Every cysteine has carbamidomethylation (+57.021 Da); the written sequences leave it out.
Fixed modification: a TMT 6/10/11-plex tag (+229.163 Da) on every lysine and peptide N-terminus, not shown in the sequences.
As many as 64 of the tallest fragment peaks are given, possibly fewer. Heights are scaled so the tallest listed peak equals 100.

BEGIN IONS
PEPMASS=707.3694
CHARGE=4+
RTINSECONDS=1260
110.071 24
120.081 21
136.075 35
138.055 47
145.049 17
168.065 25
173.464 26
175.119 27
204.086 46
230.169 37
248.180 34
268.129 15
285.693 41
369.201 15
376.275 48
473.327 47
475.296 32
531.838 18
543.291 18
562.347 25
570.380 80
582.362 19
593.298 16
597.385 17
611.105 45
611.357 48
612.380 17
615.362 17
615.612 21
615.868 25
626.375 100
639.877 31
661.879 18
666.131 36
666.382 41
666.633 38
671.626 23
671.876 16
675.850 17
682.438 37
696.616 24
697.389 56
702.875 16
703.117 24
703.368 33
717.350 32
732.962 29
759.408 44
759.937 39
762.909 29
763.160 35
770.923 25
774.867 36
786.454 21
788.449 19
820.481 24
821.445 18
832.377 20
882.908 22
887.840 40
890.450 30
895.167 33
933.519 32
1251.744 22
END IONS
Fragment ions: imm. F 120.081 | y1 175.119 | whole tag 230.169 | b4++ 475.296 | b5++ 531.838 | b6++ 582.362 | y9++ 593.298 | b7++ 639.877 | b8++ 697.389 | precursor-H2O++++ 702.875 | precursor-NH3++++ 703.117 | precursor-NH3++++ isotope 703.368 | y11++ 717.350 | b9++ 770.923 | y12++ 774.867 | b10++ 821.445 | y13++ 832.377 | y14++ 882.908
Candidates, best first:
1. KTFNITN[+0.9840]DFTPEEEEQIRR 0.90
Modified residues: deamidation on N7
Elemental formula: C118[13C]8H198N30[15N]2O41
Monoisotopic mass: 2825.4601 Da
Intensity explained: 25%
Backbone bonds with an ion: 8 of 18
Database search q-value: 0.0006
Protein: E3 ubiquitin ligase complex SCF subunit (CTHT_0027110, G0S6W5)
Organism: Chaetomium thermophilum
Neutral mass: 2825.448 Da
Stretches of unproven order: K1-N4, P11-R18

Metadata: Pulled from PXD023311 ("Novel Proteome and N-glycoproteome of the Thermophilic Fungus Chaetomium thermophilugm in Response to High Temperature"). Source organism: Thermochaetoides thermophila. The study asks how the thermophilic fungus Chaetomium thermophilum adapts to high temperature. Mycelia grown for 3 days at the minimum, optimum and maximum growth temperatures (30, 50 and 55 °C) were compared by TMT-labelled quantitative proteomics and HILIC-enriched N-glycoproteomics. Sample details: strain: CGMCC 3.17990; material: mycelium; medium: CCM medium; time: 3 days growth; temperature: 30, 50 and 55 °C mixed in one TMT set; fraction: 8. Protein digestion was performed with trypsin. Fragmentation was carried out by HCD, with Q Exactive Plus as the instrument.